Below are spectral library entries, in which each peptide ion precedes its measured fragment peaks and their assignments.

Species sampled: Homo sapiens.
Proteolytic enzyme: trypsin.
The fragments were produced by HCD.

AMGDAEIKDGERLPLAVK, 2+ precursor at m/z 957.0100
mz=599.856 int=100.0
mz=982.605 int=87.5 y9
mz=1225.726 int=82.4 y11
mz=1097.633 int=66.2 y10
mz=147.113 int=55.2 y1
mz=575.212 int=42.3 b6
mz=175.090 int=41.0 a2
mz=1338.816 int=39.4 y12
mz=527.353 int=34.6 y5
mz=375.134 int=33.9 b4
mz=246.181 int=33.9 y2
mz=441.270 int=32.0
mz=203.085 int=31.6 b2
mz=769.949 int=31.3 y14 2+
mz=317.219 int=28.3 y3
mz=834.424 int=27.7 b16 2+
mz=1198.710 int=27.0
mz=931.422 int=21.8 b9
mz=1379.686 int=21.4
mz=1080.613 int=21.0 y10-NH3
mz=1001.540 int=20.8
mz=855.972 int=20.7 y16 2+
mz=446.171 int=20.5 b5
mz=1358.673 int=18.2
mz=304.096 int=18.1 int MGD
mz=884.459 int=18.0
mz=444.173 int=17.3
mz=282.181 int=17.1 int PLA
mz=373.137 int=17.0 int GDAE
mz=436.256 int=16.9
mz=796.541 int=16.5 y7
mz=1079.616 int=16.5 y10-H2O
mz=1378.668 int=16.2
mz=798.907 int=16.1 b15 2+
mz=705.785 int=15.8
mz=514.805 int=15.8
mz=244.092 int=15.3 int GDA
mz=171.112 int=15.3 int AV
mz=610.847 int=15.0
mz=201.086 int=15.0 int AE
mz=557.202 int=14.7 b6-H2O
mz=980.550 int=14.6
mz=881.527 int=13.9
mz=211.144 int=13.8 int LP
mz=611.837 int=12.9
mz=486.165 int=12.7
mz=1093.648 int=11.1
mz=1667.844 int=8.7 b16
mz=1711.938 int=8.7
mz=1467.844 int=8.5 y13
mz=175.119 int=8.5
mz=1273.596 int=8.5 b12
mz=892.966 int=8.4
mz=669.911 int=8.2 y12 2+
mz=183.149 int=8.0 int LP-CO
mz=948.511 int=7.8
mz=820.938 int=7.7
mz=272.124 int=7.7
mz=1192.708 int=7.6
mz=1455.692 int=7.3
mz=504.174 int=7.3
mz=272.172 int=7.2
mz=136.075 int=7.2
mz=784.911 int=7.2
ID confidence: 99%

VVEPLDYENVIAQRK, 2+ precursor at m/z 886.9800
mz=723.389 int=100.0 y12 2+
mz=171.149 int=70.2 a2
mz=199.144 int=64.4 b2
mz=740.369 int=61.2
mz=1445.771 int=53.3 y12
mz=554.291 int=53.0
mz=326.170 int=48.4 int VEP
mz=502.308 int=47.0 y4
mz=1120.607 int=46.2 y9
mz=1235.634 int=40.5 y10
mz=467.259 int=39.7
mz=110.071 int=36.7
mz=615.393 int=36.4 y5
mz=828.502 int=35.4 y7
mz=957.546 int=35.4 y8
mz=940.484 int=30.7
mz=136.075 int=29.8 imm Y
mz=183.149 int=29.5 int PL-CO
mz=243.108 int=29.2
mz=132.077 int=25.2
mz=778.905 int=23.6 y13-H2O 2+
mz=1366.623 int=22.1
mz=437.202 int=21.9
mz=226.082 int=20.6
mz=1529.682 int=20.4
mz=185.127 int=19.1 int IA
mz=129.102 int=18.9 y1-H2O
mz=839.438 int=18.6
mz=211.144 int=16.3 int PL
mz=394.717 int=15.8
mz=120.081 int=15.6
mz=788.420 int=15.2
mz=147.112 int=14.6 y1
mz=229.117 int=13.6 int VE
mz=787.910 int=13.4 y13 2+
mz=618.322 int=13.1 y10 2+
mz=714.460 int=12.7 y6
mz=727.351 int=12.4
mz=431.271 int=12.3 y3
mz=328.186 int=11.6 b3
mz=198.869 int=10.9
mz=1348.730 int=10.6 y11
mz=560.807 int=10.6 y9 2+
mz=303.213 int=10.5 y2
mz=175.119 int=10.5
mz=714.877 int=10.2 y12-NH3 2+
mz=831.387 int=9.6
mz=101.071 int=9.6 imm Q
mz=618.273 int=9.4 int PLDYE
mz=137.116 int=9.3
mz=157.133 int=9.2 int IA-CO
mz=1251.600 int=9.1
mz=1574.810 int=8.7 y13
mz=102.055 int=8.7 imm E
mz=406.171 int=8.5
mz=1218.612 int=8.4 y10-NH3
mz=674.863 int=8.2 y11 2+
mz=242.147 int=8.1
mz=1317.673 int=8.0
mz=251.149 int=7.8
mz=130.086 int=7.6 y1-NH3
mz=201.123 int=7.4 int VE-CO
mz=600.263 int=7.4
mz=920.496 int=7.3
ID confidence: 99%

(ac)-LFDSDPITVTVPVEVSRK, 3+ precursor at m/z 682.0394
mz=814.478 int=100.0 y7
mz=407.743 int=35.4 y7 2+
mz=128.107 int=26.3 a1
mz=1014.595 int=23.5 y9
mz=620.255 int=20.3 b5
mz=275.176 int=18.1 a2
mz=717.322 int=13.4 b6
mz=913.562 int=12.1 y8
mz=284.161 int=11.8 int TVT-H2O
mz=1214.705 int=11.3 y11
mz=466.227 int=9.7
mz=120.081 int=9.3 imm F
mz=717.438 int=7.7 y6
mz=506.751 int=7.5
mz=830.392 int=7.4 b7
mz=294.180 int=7.0 int PIT-H2O
mz=418.197 int=7.0 b3
mz=1113.677 int=7.0 y10
mz=712.925 int=6.6 y13 2+
mz=457.223 int=6.4
mz=303.169 int=6.2 b2
mz=312.191 int=6.2 int PIT
mz=557.276 int=6.1
mz=173.128 int=5.7 int TV-CO
mz=494.297 int=5.5
mz=686.396 int=5.1
mz=618.365 int=4.9 y5
mz=147.113 int=4.9 y1
mz=871.494 int=4.7
mz=183.149 int=4.6 int PI-CO
mz=201.124 int=4.5 int TV
mz=713.442 int=4.5
mz=602.258 int=4.5 b5-H2O
mz=931.466 int=4.4
mz=136.075 int=4.2
mz=285.160 int=4.2 b2-H2O
mz=457.281 int=4.1 y8 2+
mz=302.172 int=3.8 int TVT
mz=110.071 int=3.7
mz=621.267 int=3.6
mz=129.102 int=3.6 y1-H2O
mz=914.578 int=3.6
mz=257.165 int=3.4
mz=169.133 int=3.4 int VP-CO
mz=197.129 int=3.2 int VP
mz=229.170 int=3.1
mz=829.417 int=3.1
mz=489.320 int=3.1 y4
mz=183.112 int=2.9 int TV-H2O
mz=811.407 int=2.9
mz=211.145 int=2.6 int PI
mz=520.237 int=2.6
mz=629.288 int=2.6
mz=415.149 int=2.5 int DSDP
mz=359.159 int=2.5
mz=390.252 int=2.5 y3
mz=664.387 int=2.4
mz=710.353 int=2.4
mz=593.369 int=2.3
mz=636.760 int=2.3
mz=802.418 int=2.3
mz=343.698 int=2.3
mz=755.771 int=2.3
mz=130.086 int=2.2 y1-NH3
ID confidence: 99%

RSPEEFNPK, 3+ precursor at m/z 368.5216
mz=327.079 int=100.0
mz=244.141 int=67.1 b2
mz=244.167 int=39.3 y2
mz=505.279 int=35.7 y4
mz=470.239 int=34.9 b4
mz=634.324 int=28.1 y5
mz=120.081 int=25.5 imm F
mz=400.269 int=24.5
mz=129.103 int=18.5 y1-H2O
mz=157.098 int=16.8 int SP-CO
mz=175.119 int=15.1
mz=149.046 int=14.1
mz=226.156 int=14.0 y2-H2O
mz=299.063 int=11.9
mz=514.312 int=10.8
mz=616.314 int=9.9 y5-H2O
mz=262.119 int=9.8 int FN
mz=185.093 int=9.6 int SP
mz=599.282 int=9.5 b5
mz=358.212 int=9.5 y3
mz=661.382 int=8.7
mz=147.113 int=5.7 y1
mz=199.108 int=5.6
mz=745.354 int=5.0 y6-H2O
mz=313.201 int=4.6 a3
mz=214.130 int=4.2
mz=241.083 int=4.2
mz=311.185 int=4.1
mz=727.350 int=4.0
mz=136.076 int=3.8
mz=226.134 int=3.8 b2-H2O
mz=281.052 int=3.8
mz=216.147 int=3.8 a2
mz=388.157 int=3.7
mz=341.189 int=3.7
mz=167.056 int=3.6
mz=130.087 int=3.6 y1-NH3
mz=231.116 int=3.1
mz=451.235 int=3.1
mz=167.082 int=3.1 int SP-H2O
mz=581.284 int=3.1
mz=339.511 int=3.0
mz=356.144 int=2.9 int PEE
mz=130.050 int=2.8
mz=460.246 int=2.7
mz=753.661 int=2.7
mz=145.018 int=2.5
mz=296.129 int=2.5
mz=453.221 int=2.4
mz=184.016 int=2.3
mz=258.133 int=2.3
mz=455.460 int=2.3
mz=167.838 int=2.2
mz=110.072 int=2.2
mz=338.182 int=2.2
mz=215.141 int=2.1
mz=120.074 int=2.0
mz=207.947 int=1.8
mz=199.061 int=1.7
mz=169.621 int=1.7
mz=176.644 int=1.6
mz=126.601 int=1.6
mz=130.861 int=1.5
mz=120.808 int=1.4
ID confidence: 99%

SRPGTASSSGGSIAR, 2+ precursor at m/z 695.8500
mz=1147.565 int=100.0 y13
mz=227.113 int=60.4 b2-NH3
mz=574.287 int=45.5 y13 2+
mz=244.140 int=44.1 b2
mz=175.118 int=36.8 y1
mz=686.849 int=29.5 precursor-H2O 2+
mz=673.840 int=16.6
mz=1216.584 int=16.5 b14
mz=821.409 int=15.3 y9
mz=1032.468 int=14.7 b12
mz=892.440 int=13.5 y10
mz=680.846 int=12.1
mz=597.333 int=11.8
mz=1188.588 int=11.6 a14
mz=110.071 int=10.9
mz=1145.549 int=10.7 b13
mz=199.026 int=9.7
mz=625.231 int=9.7
mz=1117.554 int=9.4 a13
mz=565.282 int=9.3 y13-H2O 2+
mz=668.273 int=8.9
mz=734.374 int=8.3 y8
mz=229.129 int=7.7 y2-NH3
mz=679.239 int=7.3
mz=901.498 int=7.0
mz=199.038 int=5.7
mz=1014.455 int=4.3 b12-H2O
mz=651.246 int=4.3
mz=993.486 int=4.0 y11
mz=230.077 int=3.9
mz=137.116 int=3.8
mz=1129.557 int=3.6 y13-H2O
mz=1050.515 int=3.5 y12
mz=158.092 int=3.5 y1-NH3
mz=919.428 int=3.5
mz=185.127 int=3.4 int IA
mz=256.129 int=3.4 int PGT
mz=644.326 int=3.4
mz=112.087 int=3.3 imm R-NH3
mz=1234.597 int=3.2
mz=667.315 int=3.2
mz=900.583 int=3.1
mz=199.046 int=3.0
mz=343.233 int=3.0
mz=113.071 int=2.9
mz=661.232 int=2.9
mz=507.731 int=2.8 b12-H2O 2+
mz=678.264 int=2.7
mz=927.436 int=2.7
mz=381.150 int=2.6
mz=1131.558 int=2.5
mz=650.264 int=2.4
mz=246.155 int=2.4 y2
mz=507.241 int=2.4
mz=516.738 int=2.4 b12 2+
mz=299.170 int=2.4
mz=945.434 int=2.3 b11
mz=147.112 int=2.3
mz=608.205 int=2.3
mz=310.113 int=2.3
mz=359.117 int=2.2
mz=716.359 int=2.2 y8-H2O
mz=425.189 int=2.2
mz=759.329 int=2.2
ID confidence: 90%